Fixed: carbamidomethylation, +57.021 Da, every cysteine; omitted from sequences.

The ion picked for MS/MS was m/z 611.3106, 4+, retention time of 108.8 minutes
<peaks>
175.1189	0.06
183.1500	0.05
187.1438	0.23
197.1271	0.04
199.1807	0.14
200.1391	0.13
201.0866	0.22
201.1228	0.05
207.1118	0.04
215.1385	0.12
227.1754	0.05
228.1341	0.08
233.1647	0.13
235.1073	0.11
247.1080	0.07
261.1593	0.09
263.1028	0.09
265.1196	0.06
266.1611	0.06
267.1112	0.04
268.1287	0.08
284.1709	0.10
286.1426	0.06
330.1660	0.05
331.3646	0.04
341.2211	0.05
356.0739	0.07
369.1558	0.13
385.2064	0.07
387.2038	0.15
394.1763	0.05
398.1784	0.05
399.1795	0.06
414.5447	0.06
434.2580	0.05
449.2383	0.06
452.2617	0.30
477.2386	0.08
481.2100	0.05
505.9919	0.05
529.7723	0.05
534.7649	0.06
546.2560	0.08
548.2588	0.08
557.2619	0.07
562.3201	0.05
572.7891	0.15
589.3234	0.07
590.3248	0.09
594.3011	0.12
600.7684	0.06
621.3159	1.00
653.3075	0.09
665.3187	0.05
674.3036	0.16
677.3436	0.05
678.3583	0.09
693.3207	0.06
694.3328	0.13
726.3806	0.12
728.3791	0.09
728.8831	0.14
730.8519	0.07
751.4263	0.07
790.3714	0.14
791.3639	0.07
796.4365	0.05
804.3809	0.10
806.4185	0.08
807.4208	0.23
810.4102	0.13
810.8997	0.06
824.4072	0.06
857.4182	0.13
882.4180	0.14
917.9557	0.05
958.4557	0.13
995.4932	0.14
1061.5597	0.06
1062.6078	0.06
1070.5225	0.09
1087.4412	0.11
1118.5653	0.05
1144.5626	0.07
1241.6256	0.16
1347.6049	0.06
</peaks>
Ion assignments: 284.17 y(2), 452.26 y(4), 589.32 y(5), 726.38 y(6), 857.42 y(7), 1144.56 y(10), 572.79 y(10)++, 1241.63 y(11), 621.32 y(11)++, 414.54 y(11)+++, 728.38 y(13)++, 215.14 b(2), 330.17 b(3), 477.24 b(4), 590.32 b(5), 677.34 b(6), 824.41 b(7), 266.16 y(2)-H2O, 917.96 y(16)-H2O++, 197.13 b(2)-H2O, 806.42 b(7)-H2O, 1070.52 b(9)-H2O, 187.14 a(2), 449.24 a(4), 562.32 a(5), 385.21 internal PSTV, 653.31 internal PSTVMH, 728.88 y(13)++ 13C
Top hit: LTDFLSFYTLPSTVMHHPAHK
Conf.: confident
Lower-ranked matches: none
Molecular formula: C114H168N28O30S
Calculated monoisotopic mass: 2441.2202 Da
Matched intensity: 42%
From protein: Glycylpeptide N-tetradecanoyltransferase 2 (NMT2, O60551)
Protein's organism: Homo sapiens

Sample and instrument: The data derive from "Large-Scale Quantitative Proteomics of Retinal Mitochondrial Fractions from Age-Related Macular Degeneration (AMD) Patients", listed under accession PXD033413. The sample is from Homo sapiens. Sample details: material: retinal pigment epithelium, organelle-enriched fraction; clinical group: early AMD (Minnesota Grading System stage 2). Protease: trypsin. Recorded on Orbitrap Fusion Lumos.